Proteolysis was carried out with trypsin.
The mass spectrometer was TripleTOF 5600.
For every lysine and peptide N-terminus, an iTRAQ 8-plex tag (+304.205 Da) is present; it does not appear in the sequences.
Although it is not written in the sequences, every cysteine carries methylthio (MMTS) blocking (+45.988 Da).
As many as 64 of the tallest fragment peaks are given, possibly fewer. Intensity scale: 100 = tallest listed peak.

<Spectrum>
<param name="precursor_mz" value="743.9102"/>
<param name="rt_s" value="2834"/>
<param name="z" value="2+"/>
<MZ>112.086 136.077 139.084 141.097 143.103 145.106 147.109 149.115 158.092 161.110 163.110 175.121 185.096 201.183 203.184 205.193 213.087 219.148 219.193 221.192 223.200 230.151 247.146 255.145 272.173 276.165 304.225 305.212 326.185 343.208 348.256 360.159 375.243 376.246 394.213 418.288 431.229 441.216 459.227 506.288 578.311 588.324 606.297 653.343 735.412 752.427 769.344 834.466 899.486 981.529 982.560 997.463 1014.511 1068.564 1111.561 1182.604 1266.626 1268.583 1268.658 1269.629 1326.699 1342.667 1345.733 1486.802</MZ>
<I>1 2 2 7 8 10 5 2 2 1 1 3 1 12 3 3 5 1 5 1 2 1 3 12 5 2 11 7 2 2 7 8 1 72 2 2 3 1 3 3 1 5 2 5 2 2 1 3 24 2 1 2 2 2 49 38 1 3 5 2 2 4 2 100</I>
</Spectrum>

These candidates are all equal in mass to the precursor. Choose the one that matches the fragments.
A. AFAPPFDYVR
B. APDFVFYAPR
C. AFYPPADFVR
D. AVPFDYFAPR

B, sequence APDFVFYAPR. Matching b and y ions: 3 for A, 12 for B, 3 for C and 7 for D.

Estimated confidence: strong
Assigned peaks: imm. R-NH3 at 112.086, imm. Y at 136.077, y1-NH3 at 158.092, y1 at 175.121, PD internal at 213.087, FV-CO internal at 219.148, FV internal at 247.146, y2-NH3 at 255.145, y2 at 272.173, tag ion at 305.212, y3-NH3 at 326.185, y3 at 343.208, a1 at 348.256, PDF internal at 360.159, b1 at 376.246, FVF internal at 394.213, PDFV internal at 459.227, b3 at 588.324, PDFVF internal at 606.297, y5 at 653.343, b4 at 735.412, b5 at 834.466, y7 at 899.486, b6 at 981.529, y8-NH3 at 997.463, y8 at 1014.511, y9 at 1111.561, precursor at 1486.802